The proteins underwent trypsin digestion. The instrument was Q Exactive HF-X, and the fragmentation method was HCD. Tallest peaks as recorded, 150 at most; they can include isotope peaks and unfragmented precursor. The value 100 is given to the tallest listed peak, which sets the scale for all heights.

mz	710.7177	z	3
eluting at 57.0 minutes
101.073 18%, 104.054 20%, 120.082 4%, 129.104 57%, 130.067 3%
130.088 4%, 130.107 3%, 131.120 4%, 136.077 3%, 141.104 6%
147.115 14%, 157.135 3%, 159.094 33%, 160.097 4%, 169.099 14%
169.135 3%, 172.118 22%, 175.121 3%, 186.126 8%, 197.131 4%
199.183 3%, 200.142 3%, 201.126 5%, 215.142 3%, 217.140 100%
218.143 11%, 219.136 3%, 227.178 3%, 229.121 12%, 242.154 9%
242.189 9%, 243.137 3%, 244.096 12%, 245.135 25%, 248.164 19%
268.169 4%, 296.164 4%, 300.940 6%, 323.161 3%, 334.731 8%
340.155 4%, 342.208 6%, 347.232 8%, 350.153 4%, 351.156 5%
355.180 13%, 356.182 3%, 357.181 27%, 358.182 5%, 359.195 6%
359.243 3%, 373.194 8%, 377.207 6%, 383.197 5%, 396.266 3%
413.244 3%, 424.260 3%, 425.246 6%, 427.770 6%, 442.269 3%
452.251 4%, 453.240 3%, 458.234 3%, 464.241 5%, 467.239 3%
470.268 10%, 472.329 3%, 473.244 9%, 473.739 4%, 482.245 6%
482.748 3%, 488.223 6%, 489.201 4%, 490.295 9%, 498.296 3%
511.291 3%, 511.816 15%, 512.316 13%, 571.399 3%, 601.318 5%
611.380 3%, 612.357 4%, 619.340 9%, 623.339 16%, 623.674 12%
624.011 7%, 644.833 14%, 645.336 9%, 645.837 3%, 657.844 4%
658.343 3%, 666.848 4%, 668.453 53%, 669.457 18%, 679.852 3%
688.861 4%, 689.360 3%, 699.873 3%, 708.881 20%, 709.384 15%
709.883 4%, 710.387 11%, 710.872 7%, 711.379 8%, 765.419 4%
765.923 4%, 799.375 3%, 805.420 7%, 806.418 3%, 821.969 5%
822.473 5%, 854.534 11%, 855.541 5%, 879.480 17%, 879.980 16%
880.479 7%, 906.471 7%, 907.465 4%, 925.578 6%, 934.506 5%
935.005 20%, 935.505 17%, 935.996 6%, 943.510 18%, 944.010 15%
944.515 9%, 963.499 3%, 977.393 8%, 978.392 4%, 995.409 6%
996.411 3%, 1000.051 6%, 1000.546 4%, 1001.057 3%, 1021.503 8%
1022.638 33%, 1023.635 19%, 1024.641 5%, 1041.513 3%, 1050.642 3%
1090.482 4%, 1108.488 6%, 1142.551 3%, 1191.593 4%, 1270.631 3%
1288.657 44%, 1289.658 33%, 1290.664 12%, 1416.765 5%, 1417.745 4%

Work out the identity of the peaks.
ion	m/z
y(1) +K	147.12
y(2) +T	248.16
y(3) +E	377.21
y(4) +I	490.30
y(5) +E	619.34
y(6) +W	805.42
y(7) +T	906.47
y(8) +D	1021.50
y(10) +GI	1191.59
y(11) +P	1288.66
y(11)^2	644.83
y(12) +K	1416.77
y(12)^2	708.88
y(13)^2 +I	765.42
y(14)^2 +L	821.97
y(15)^2 +D	879.48
y(16)^2 +Q	943.51
y(17)^2 +L	1000.05
b(2) +ML	245.14
b(3) +Q	373.19
b(4) +D	488.22
y(1)-H2O	129.10
y(1)-NH3	130.09
y(3)-H2O	359.20
y(12)-H2O^2	699.87
y(16)-H2O^2	934.51
y(16)-NH3^2	935.01
b(3)-H2O	355.18
a(2)	217.14
int LI-CO	199.18
int DL-CO	201.13
int EI-CO	215.14
int LI	227.18
int DL	229.12
int LQ	242.15
int IK	242.19
int EI	243.14
int QD	244.10
int PGI	268.17
int DLI	342.21
int LQD	357.18
int PGID	383.20
int IKPG	396.27
int LQDL	470.27
imm(Q)	101.07
imm(M)	104.05
imm(W)	159.09
y(1)-H2O+i	130.11
imm(W)+i	160.10
a(2)+i	218.14
b(3)-H2O+i	356.18
int LQD+i	358.18
y(11)^2+i	645.34
y(11)^2+2i	645.84
y(12)^2+i	709.38
y(12)^2+2i	709.88
y(13)^2+i	765.92
y(6)+i	806.42
y(14)^2+i	822.47
y(15)^2+i	879.98
y(15)^2+2i	880.48
y(16)-NH3^2+i	935.51
y(16)^2+i	944.01
y(16)^2+2i	944.52
y(17)^2+i	1000.55
y(11)+i	1289.66
y(11)+2i	1290.66

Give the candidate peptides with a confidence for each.
MLQDLIKPGIDTWEIETK, firm, 99%

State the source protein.
Methionine aminopeptidase (map, A0AB35FX48, Leuconostoc gelidum), residues 26 to 43 (not unique: other genes encoding it, 1).

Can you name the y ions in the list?
y1, y2, y3, y4, y5, y6, y7, y8, y10, y11, y12, y13, y14, y15, y16 and y17.